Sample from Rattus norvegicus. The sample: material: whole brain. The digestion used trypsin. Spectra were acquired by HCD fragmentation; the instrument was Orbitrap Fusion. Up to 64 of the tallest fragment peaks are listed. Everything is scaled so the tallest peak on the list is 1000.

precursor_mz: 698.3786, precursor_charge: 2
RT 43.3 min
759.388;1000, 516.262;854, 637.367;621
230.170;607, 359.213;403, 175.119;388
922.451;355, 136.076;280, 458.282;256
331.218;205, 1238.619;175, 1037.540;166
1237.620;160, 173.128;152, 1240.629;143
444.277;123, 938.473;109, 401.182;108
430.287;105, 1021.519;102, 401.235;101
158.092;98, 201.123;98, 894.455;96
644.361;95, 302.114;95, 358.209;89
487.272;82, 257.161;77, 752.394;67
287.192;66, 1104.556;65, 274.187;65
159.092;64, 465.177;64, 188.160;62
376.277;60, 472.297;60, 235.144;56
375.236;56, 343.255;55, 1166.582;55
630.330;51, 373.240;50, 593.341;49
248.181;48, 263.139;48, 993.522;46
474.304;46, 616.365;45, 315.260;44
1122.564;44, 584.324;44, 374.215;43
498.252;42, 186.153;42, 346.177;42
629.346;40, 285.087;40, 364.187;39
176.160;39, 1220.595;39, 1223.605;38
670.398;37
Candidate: [TMT6plex]-EVWDYVTVR
Assignment confidence: 0.99
Other candidates: n/a
Calculated monoisotopic mass: 1394.7397 Da
Precursor mass error: +2.1 ppm
Explained intensity: 70%
Bonds covered: 8 of 8
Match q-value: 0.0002
Taxon: Rattus norvegicus
Neutral mass: 1394.743 Da
Stretches of unproven order: none
Ions assigned: b4 at 759.388; y5 at 637.367; intact tag at 230.170; b1 at 359.213; y1 at 175.119; b5 at 922.451; imm Y at 136.076; b2 at 458.282; a1 at 331.218; y8 at 1037.540; int. VT-CO at 173.128; y7 at 938.473; int. VWD at 401.182; a2 at 430.287; b6 at 1021.519; y1-NH3 at 158.092; int. VT at 201.123; a5 at 894.455; b3 at 644.361; int. WD at 302.114; y3-NH3 at 358.209; y2-NH3 at 257.161; y6 at 752.394; b7-H2O at 1104.556; y2 at 274.187; imm W at 159.092; int. WDY at 465.177; int. YV-CO at 235.144; y3 at 375.236; int. YV at 263.139; a6 at 993.522; y4 at 474.304; a3 at 616.365; b7 at 1122.564; int. YVT-H2O at 346.177; int. YVT at 364.187